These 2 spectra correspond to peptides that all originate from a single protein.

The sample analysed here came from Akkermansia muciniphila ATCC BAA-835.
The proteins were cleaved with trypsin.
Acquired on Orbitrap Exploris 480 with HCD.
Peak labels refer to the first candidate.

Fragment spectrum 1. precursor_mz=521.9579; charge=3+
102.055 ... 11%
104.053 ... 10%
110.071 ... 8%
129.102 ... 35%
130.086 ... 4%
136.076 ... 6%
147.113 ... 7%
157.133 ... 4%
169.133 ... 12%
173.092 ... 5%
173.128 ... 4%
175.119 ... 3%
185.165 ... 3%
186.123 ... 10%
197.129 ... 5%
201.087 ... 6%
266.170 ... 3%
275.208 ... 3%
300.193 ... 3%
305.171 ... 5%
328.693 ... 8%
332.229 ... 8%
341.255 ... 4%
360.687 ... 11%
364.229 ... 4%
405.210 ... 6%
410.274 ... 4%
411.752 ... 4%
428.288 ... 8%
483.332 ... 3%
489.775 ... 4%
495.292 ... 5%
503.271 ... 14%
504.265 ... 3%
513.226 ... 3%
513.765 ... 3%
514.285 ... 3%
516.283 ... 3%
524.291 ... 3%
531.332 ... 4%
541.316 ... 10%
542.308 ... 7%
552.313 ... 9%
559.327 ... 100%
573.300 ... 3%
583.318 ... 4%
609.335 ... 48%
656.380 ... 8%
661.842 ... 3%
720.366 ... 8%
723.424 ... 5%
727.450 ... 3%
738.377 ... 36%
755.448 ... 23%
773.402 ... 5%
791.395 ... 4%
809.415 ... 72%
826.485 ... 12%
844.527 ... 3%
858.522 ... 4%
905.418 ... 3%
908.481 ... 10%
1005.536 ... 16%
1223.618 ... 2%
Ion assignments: 147.113 = y1, 275.208 = y2, 332.229 = y3, 495.292 = y4, 552.313 = y5, 609.335 = y6, 305.171 = y6²⁺, 738.377 = y7, 809.415 = y8, 405.210 = y8²⁺, 908.481 = y9, 1005.536 = y10, 503.271 = y10²⁺, 1223.618 = y12, 661.842 = y13²⁺, 341.255 = b3, 428.288 = b4, 559.327 = b5, 656.380 = b6, 328.693 = b6²⁺, 755.448 = b7, 826.485 = b8, 129.102 = y1-H2O, 130.086 = y1-NH3, 720.366 = y7-H2O, 360.687 = y7-H2O²⁺, 410.274 = b4-H2O, 541.316 = b5-H2O, 531.332 = a5, 727.450 = a7, 516.283 = p-NH3³⁺, 169.133 = int PV-CO, 173.092 = int AE-CO, 186.123 = int GK, 197.129 = int PV, 201.087 = int AE, 300.193 = int LVS, 102.055 = imm. E, 104.053 = imm. M, 136.076 = imm. Y
Peptide matches:
1. KLVSMPVAEGGYGKK: 0.99

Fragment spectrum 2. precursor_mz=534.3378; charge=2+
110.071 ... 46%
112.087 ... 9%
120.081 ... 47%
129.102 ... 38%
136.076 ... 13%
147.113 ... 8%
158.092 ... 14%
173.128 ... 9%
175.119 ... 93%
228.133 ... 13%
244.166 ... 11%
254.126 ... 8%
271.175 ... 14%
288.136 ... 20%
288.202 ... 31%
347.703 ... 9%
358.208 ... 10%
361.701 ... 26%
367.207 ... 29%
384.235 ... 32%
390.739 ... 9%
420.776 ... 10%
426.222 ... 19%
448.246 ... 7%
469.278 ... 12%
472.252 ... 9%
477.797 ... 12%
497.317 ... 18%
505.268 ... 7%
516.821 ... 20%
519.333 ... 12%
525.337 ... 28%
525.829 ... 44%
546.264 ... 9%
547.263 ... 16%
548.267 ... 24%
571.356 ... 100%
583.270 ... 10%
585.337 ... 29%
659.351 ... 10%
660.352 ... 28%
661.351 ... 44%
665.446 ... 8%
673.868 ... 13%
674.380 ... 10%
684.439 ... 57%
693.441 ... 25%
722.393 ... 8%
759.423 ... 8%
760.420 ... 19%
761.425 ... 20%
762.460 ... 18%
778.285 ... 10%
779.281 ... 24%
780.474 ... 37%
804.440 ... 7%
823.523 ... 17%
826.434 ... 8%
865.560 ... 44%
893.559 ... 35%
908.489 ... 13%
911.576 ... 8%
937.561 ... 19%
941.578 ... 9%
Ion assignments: 175.119 = y1, 288.202 = y2, 571.356 = y5, 684.439 = y6, 420.776 = y7²⁺, 477.797 = y8²⁺, 228.133 = b2, 384.235 = b3, 497.317 = b4, 693.441 = b6, 780.474 = b7, 390.739 = b7²⁺, 893.559 = b8, 158.092 = y1-NH3, 271.175 = y2-NH3, 358.208 = y3-NH3, 823.523 = y7-NH3, 937.561 = y8-NH3, 469.278 = y8-NH3²⁺, 367.207 = b3-NH3, 762.460 = b7-H2O, 665.446 = a6, 865.560 = a8, 525.337 = p-H2O²⁺, 525.829 = p-NH3²⁺, 112.087 = imm. R-NH3
Peptide matches:
1. LNRLPVSIR: 0.99

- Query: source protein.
  Aconitate hydratase (Amuc_0904, B2UQK1).

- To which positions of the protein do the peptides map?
  LNRLPVSIR (33-41), KLVSMPVAEGGYGKK (390-404).

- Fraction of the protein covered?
  24 of 917 residues (3%).